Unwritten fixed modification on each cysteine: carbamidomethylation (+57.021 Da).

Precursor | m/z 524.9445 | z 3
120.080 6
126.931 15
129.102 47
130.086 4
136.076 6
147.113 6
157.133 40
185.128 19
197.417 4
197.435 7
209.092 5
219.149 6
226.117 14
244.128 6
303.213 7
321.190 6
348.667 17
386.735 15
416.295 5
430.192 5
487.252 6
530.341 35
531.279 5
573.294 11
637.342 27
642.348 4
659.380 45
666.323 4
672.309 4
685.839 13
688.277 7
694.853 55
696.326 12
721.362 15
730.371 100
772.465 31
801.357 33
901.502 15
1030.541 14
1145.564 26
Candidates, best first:
#1 IADKDEELENLRK - 99%
Bonds covered: 12 of 12; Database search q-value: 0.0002; Source protein: Myosin heavy chain, striated muscle (AWC38_SpisGene5058, A0A2B4SM05); Residues: 1563-1575; Organism: Stylophora pistillata
Ions assigned:
120.080 6 ?
126.931 15 ?
129.102 47 y1-H2O
130.086 4 y1-NH3
136.076 6 ?
147.113 6 y1
157.133 40 a2
185.128 19 b2
197.417 4 ?
197.435 7 ?
209.092 5 ?
219.149 6 ?
226.117 14 ?
244.128 6 int DK
303.213 7 y2
321.190 6 y5-H2O++
348.667 17 ?
386.735 15 y6++
416.295 5 y3
430.192 5 int ADKD
487.252 6 y12+++
530.341 35 y4
531.279 5 ?
573.294 11 y9++
637.342 27 y10++
642.348 4 y5-NH3
659.380 45 y5
666.323 4 ?
672.309 4 b6
685.839 13 y11-H2O++
688.277 7 ?
694.853 55 y11++
696.326 12 ?
721.362 15 y12-H2O++
730.371 100 y12++
772.465 31 y6
801.357 33 b7
901.502 15 y7
1030.541 14 y8
1145.564 26 y9

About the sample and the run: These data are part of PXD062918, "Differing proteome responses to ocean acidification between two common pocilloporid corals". Organism of origin: Stylophora pistillata. Tissue lysed in 5% SDS buffer with grinding and sonication, reduced (DTT), alkylated (IAA), ethanol-precipitated, digested with trypsin, C18 SPE desalted; label-free LC-MS/MS on Q Exactive HF (P. damicornis) and Orbitrap Fusion Lumos. Sample conditions: material: whole body tissue; treatment: seawater pCO2 ~940 ppm; time: 62 days; medium: seawater at 28 C; method: Q Exactive HF, label-free. Enzyme used for proteolysis: trypsin. The technique used to fragment the peptides was HCD.